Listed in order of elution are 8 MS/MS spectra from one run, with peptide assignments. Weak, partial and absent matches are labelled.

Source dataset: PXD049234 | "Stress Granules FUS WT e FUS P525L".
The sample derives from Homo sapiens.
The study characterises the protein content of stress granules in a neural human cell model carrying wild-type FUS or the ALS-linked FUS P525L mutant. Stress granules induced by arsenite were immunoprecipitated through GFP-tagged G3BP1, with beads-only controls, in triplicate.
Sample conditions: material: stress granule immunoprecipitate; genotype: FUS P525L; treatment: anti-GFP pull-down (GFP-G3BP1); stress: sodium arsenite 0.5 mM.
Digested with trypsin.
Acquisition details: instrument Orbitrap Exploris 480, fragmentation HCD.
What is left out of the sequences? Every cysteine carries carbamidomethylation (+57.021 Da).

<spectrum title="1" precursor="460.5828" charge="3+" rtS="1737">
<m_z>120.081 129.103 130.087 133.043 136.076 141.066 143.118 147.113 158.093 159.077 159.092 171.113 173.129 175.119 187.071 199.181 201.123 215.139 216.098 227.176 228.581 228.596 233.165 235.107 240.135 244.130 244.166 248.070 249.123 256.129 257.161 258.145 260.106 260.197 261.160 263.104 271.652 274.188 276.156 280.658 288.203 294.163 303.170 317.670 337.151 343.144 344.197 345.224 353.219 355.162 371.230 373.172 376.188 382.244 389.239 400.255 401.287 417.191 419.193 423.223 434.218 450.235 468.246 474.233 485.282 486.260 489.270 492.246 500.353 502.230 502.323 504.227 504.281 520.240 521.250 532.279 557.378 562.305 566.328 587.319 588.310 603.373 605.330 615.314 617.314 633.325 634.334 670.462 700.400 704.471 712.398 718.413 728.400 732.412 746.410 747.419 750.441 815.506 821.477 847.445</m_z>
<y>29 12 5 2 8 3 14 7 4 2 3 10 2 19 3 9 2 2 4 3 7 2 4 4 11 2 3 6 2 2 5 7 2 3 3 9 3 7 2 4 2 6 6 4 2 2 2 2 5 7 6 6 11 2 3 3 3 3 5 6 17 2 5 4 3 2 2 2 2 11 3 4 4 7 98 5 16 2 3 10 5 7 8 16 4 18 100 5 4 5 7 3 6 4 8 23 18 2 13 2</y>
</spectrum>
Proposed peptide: EKDFIILSCVR (0.99)
Fragment annotation: 120.081 -> Imm-F, 133.043 -> Imm-C(cam), 158.093 -> y1-17, 173.129 -> int. LS-28, 175.119 -> y1, 199.181 -> int. II-28, 201.123 -> int. LS, 227.176 -> int. II, 233.165 -> int. FI-28, 235.107 -> int. DF-28, 240.135 -> b2-18, 244.130 -> int. KD, 248.070 -> int. SC, 257.161 -> y2-17, 258.145 -> b2, 260.106 -> int. CV, 261.160 -> int. FI, 263.104 -> int. DF, 274.188 -> y2, 317.670 -> y5^2+, 355.162 -> b3-18, 373.172 -> b3, 376.188 -> int. DFI, 417.191 -> y3-17, 434.218 -> y3, 489.270 -> int. DFII, 492.246 -> a4, 502.230 -> b4-18, 504.227 -> y4-17, 504.281 -> int. KDFI, 520.240 -> b4, 521.250 -> y4, 605.330 -> a5, 615.314 -> b5-18, 617.314 -> y5-17, 633.325 -> b5, 634.334 -> y5, 718.413 -> a6, 728.400 -> b6-18, 746.410 -> b6, 747.419 -> y6

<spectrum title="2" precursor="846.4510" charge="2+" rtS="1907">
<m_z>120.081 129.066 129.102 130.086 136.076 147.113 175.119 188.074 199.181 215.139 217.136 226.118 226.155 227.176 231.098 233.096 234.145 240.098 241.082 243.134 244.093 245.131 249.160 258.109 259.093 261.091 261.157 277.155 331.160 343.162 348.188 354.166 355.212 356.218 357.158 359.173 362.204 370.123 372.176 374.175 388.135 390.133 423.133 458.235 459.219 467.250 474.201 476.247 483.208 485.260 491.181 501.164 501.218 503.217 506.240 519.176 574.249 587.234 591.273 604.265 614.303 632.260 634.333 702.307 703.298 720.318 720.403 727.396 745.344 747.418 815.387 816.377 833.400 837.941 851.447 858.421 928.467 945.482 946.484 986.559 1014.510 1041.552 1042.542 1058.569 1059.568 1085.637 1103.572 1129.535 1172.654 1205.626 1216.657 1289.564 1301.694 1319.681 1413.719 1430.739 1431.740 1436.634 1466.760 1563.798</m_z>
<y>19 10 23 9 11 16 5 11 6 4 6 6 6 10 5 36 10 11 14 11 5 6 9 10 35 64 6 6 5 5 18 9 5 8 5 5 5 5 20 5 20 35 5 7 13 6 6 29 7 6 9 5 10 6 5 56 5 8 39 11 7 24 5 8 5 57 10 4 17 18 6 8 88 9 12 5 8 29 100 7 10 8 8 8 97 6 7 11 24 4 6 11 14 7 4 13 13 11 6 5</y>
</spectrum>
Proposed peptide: KPFNFLPMQINTNK (0.99)
Fragment annotation: 120.081 -> Imm-F, 129.102 -> y1-18, 130.086 -> y1-17, 147.113 -> y1, 226.155 -> b2, 261.157 -> y2, 355.212 -> b3-18, 362.204 -> y3, 458.235 -> y4-18, 459.219 -> y4-17, 476.247 -> y4, 634.333 -> b5, 747.418 -> b6, 837.941 -> parent-17^2+, 945.482 -> y8, 1058.569 -> y9, 1103.572 -> b9, 1205.626 -> y10, 1216.657 -> b10, 1319.681 -> y11, 1431.740 -> b12, 1466.760 -> y12, 1563.798 -> y13
Likely co-fragmented peptide: MEEEILLLEDQNSK (2+, m/z 845.91): 234.145 -> y2, 261.091 -> b2, 348.188 -> y3, 390.133 -> b3, 519.176 -> b4, 591.273 -> y5, 632.260 -> b5, 720.318 -> y6, 745.344 -> b6, 833.400 -> y7, 946.484 -> y8, 1059.568 -> y9, 1172.654 -> y10, 1301.694 -> y11, 1430.739 -> y12

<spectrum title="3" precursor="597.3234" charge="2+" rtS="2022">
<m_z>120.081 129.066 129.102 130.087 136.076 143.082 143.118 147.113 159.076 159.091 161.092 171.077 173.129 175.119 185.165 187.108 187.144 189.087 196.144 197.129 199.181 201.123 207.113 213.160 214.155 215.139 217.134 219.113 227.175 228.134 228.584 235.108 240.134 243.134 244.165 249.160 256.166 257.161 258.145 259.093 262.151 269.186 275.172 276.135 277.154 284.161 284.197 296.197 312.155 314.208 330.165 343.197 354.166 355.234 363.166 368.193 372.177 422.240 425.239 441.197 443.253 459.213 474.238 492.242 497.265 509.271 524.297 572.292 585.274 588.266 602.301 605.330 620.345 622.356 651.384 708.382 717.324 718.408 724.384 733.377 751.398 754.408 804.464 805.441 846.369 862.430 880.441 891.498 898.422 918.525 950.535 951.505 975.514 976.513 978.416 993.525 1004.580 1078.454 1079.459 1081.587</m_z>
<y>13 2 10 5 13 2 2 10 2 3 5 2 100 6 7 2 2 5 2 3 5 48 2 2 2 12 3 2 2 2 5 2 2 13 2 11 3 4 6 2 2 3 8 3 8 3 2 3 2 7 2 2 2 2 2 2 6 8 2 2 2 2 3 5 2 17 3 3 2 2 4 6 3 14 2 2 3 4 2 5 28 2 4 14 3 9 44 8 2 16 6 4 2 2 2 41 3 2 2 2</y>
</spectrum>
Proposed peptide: SLLEELSFQK (0.99)
Fragment annotation: 120.081 -> Imm-F, 129.102 -> y1-18, 130.087 -> y1-17, 147.113 -> y1, 173.129 -> a2, 199.181 -> int. LL-28, 201.123 -> b2, 207.113 -> int. SF-28, 215.139 -> int. LE-28, 227.175 -> int. LL, 235.108 -> int. SF, 243.134 -> int. LE, 257.161 -> y2-18, 258.145 -> y2-17, 259.093 -> int. EE, 275.172 -> y2, 276.135 -> int. FQ, 296.197 -> b3-18, 312.155 -> int. ELS-18, 314.208 -> b3, 330.165 -> int. ELS, 354.166 -> int. LEE-18, 363.166 -> int. SFQ, 372.177 -> int. LEE, 422.240 -> y3, 425.239 -> b4-18, 443.253 -> b4, 492.242 -> y4-17, 497.265 -> y8^2+, 509.271 -> y4, 572.292 -> b5, 605.330 -> y5-17, 622.356 -> y5, 751.398 -> y6, 862.430 -> y7-18, 880.441 -> y7, 975.514 -> y8-18, 976.513 -> y8-18 13C, 993.525 -> y8
Likely co-fragmented peptide: LYLSLLTESR (2+, m/z 597.84): 175.119 -> y1, 262.151 -> y2, 277.154 -> b2, 718.408 -> y6, 805.441 -> y7, 918.525 -> y8, 1081.587 -> y9

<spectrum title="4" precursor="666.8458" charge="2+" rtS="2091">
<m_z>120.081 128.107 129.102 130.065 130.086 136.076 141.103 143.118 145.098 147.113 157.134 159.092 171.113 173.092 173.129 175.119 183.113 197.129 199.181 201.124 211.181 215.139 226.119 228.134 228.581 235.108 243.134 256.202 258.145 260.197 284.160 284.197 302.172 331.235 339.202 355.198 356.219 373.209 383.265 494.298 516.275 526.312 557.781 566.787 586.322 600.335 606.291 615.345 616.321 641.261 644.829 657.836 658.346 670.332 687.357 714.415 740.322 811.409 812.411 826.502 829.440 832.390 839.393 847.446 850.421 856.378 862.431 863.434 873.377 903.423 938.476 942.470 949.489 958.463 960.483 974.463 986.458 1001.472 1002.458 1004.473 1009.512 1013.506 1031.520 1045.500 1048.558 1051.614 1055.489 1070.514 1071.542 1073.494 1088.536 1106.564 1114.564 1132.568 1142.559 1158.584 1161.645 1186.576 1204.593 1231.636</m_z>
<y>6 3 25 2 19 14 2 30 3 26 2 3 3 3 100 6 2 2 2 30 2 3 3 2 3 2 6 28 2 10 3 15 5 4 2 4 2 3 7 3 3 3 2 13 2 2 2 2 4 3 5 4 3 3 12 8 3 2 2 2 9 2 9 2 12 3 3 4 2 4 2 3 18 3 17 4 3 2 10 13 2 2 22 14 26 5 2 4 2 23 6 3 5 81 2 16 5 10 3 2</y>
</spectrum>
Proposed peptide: KLEDTLEEDIK (0.90)
Fragment annotation: 129.102 -> y1-18, 130.086 -> y1-17, 147.113 -> y1, 260.197 -> y2, 657.836 -> parent-18^2+, 658.346 -> parent-17^2+, 811.409 -> b7-18, 812.411 -> b7-17, 829.440 -> b7, 847.446 -> y7, 958.463 -> b8, 1045.500 -> a9, 1055.489 -> b9-18, 1073.494 -> b9, 1158.584 -> a10, 1186.576 -> b10, 1204.593 -> y10

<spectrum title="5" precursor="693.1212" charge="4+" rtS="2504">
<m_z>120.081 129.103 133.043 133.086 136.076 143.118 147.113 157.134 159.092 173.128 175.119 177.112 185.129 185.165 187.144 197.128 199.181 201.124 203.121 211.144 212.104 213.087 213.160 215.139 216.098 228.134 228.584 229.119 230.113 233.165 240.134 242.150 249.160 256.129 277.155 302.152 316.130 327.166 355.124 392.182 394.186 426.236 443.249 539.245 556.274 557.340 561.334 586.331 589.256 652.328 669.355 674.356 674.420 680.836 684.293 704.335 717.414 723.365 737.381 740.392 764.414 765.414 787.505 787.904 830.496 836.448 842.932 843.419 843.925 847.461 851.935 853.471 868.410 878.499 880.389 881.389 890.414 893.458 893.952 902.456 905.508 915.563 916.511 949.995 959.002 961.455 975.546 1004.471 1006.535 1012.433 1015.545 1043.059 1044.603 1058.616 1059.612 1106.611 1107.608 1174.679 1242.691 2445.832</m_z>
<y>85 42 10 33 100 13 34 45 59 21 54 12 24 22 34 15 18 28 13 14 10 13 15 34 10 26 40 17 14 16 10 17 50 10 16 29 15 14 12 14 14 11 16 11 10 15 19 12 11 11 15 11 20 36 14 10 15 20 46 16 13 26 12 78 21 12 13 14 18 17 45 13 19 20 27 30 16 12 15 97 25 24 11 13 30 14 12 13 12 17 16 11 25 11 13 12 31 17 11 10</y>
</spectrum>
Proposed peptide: ALQENLALLTQTLAEREEEVETLR (0.99)
Fragment annotation: 157.134 -> a2, 175.119 -> y1, 185.129 -> b2, 443.249 -> int. VETL, 539.245 -> b5-17, 556.274 -> b5, 652.328 -> b6-17, 669.355 -> b6, 680.836 -> y11^2+, 723.365 -> b7-17, 737.381 -> y12^2+, 740.392 -> b7, 787.904 -> y13^2+, 836.448 -> b8-17, 842.932 -> y14-18^2+, 843.419 -> y14-17^2+, 843.925 -> y14-17^2+ 13C, 851.935 -> y14^2+, 853.471 -> b8, 893.458 -> y15-18^2+, 893.952 -> y15-17^2+, 902.456 -> y15^2+, 949.995 -> y16-18^2+, 959.002 -> y16^2+, 1006.535 -> y17-18^2+, 1015.545 -> y17^2+, 1107.608 -> y19^2+

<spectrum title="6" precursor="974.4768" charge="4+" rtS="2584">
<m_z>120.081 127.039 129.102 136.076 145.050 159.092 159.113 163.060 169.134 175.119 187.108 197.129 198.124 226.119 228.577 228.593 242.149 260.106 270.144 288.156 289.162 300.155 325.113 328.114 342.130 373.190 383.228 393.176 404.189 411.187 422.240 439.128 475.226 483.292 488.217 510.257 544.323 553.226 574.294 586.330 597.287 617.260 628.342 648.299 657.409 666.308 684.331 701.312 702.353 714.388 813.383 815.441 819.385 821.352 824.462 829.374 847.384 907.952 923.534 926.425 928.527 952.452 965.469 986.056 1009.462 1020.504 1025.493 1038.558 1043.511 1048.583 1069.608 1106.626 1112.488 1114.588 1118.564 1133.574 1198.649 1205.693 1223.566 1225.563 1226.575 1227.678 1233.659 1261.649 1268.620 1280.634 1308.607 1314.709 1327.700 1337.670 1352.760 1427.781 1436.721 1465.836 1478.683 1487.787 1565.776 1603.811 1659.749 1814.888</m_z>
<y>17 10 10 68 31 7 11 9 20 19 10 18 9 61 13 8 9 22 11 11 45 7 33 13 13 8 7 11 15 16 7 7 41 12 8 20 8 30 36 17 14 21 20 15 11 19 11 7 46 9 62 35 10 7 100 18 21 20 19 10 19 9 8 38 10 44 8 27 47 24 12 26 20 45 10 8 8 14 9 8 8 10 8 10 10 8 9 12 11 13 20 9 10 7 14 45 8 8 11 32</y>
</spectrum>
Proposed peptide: MQIDEPVPPSEVSSYPVPQPDDPYIADLLQVADNR (0.99)
Fragment annotation: 136.076 -> Imm-Y, 175.119 -> y1, 260.106 -> b2, 289.162 -> y2, 300.155 -> int. IAD, 328.114 -> int. PDD, 342.130 -> int. DEP, 373.190 -> b3, 404.189 -> y3, 411.187 -> int. PPSE, 422.240 -> int. PVPQ, 475.226 -> y4, 488.217 -> b4, 510.257 -> int. PPSEV, 553.226 -> int. PQPDD, 574.294 -> y5, 597.287 -> int. PPSEVS, 617.260 -> b5, 701.312 -> int. PDDPYI, 702.353 -> y6, 813.383 -> b7, 815.441 -> y7, 907.952 -> y16^2+, 928.527 -> y8, 1020.504 -> y18^2+, 1114.588 -> y10, 1118.564 -> y20^2+, 1223.566 -> b11, 1227.678 -> y11, 1478.683 -> b14-18, 1487.787 -> y13, 1659.749 -> b15, 1814.888 -> y16
Likely co-fragmented peptide: SVTICDYLPPHLVIYIDVPVPEVQR (3+, m/z 974.86): 187.108 -> b2, 288.156 -> b3, 628.342 -> y5, 824.462 -> y7, 923.534 -> y8, 1038.558 -> y9, 1314.709 -> y11, 1427.781 -> y12

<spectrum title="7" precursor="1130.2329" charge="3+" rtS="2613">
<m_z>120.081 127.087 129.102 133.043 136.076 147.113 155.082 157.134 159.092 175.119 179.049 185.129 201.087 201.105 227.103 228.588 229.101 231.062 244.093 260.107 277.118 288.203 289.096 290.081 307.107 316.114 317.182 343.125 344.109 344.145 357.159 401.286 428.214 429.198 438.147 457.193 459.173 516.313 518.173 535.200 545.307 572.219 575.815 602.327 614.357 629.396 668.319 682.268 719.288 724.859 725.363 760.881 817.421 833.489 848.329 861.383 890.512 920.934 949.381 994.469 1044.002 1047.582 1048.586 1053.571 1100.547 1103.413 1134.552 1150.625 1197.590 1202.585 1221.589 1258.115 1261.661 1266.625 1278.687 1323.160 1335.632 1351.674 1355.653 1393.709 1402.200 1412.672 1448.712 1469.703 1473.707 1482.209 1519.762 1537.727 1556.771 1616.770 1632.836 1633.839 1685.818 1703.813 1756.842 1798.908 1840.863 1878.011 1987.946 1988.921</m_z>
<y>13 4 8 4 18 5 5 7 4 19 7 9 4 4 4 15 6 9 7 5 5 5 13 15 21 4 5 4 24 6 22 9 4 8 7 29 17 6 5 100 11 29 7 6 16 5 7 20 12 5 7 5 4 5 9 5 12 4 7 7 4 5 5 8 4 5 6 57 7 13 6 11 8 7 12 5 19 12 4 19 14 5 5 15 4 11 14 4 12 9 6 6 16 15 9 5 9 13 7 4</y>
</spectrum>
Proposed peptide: GPPPPVGPAGSGYSGGLALAEYDQPYGGFLDILR (0.98)
Fragment annotation: 120.081 -> Imm-F, 127.087 -> a2, 136.076 -> Imm-Y, 155.082 -> b2, 175.119 -> y1, 288.203 -> y2, 401.286 -> y3, 516.313 -> y4, 545.307 -> b6, 575.815 -> y10^2+, 602.327 -> b7, 629.396 -> y5, 833.489 -> y7, 890.512 -> y8, 1053.571 -> y9, 1134.552 -> b13, 1150.625 -> y10, 1221.589 -> b14, 1261.661 -> y11-17, 1278.687 -> y11, 1335.632 -> b16, 1393.709 -> y12, 1448.712 -> b17, 1519.762 -> b18, 1556.771 -> y13, 1632.836 -> b19, 1633.839 -> b19 13C, 1685.818 -> y14, 1756.842 -> y15
Likely co-fragmented peptide: LADQCTGLQGFLVFHSFGGGTGSGFTSLLMER (3+, m/z 1130.88): 185.129 -> b2, 428.214 -> b4, 1197.590 -> y11, 1355.653 -> y13, 1469.703 -> y15, 1616.770 -> y16, 1703.813 -> y17, 1840.863 -> y18

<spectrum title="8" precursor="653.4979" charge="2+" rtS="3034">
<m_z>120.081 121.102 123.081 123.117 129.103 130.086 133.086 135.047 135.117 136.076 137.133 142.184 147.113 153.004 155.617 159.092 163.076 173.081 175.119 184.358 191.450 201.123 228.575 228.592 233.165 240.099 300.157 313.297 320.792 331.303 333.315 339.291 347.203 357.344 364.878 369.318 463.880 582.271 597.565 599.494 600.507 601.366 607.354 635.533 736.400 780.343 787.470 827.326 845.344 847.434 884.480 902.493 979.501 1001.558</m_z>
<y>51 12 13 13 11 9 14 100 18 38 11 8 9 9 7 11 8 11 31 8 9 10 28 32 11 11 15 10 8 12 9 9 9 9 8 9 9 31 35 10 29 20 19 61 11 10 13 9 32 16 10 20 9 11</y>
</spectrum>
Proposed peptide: no reliable match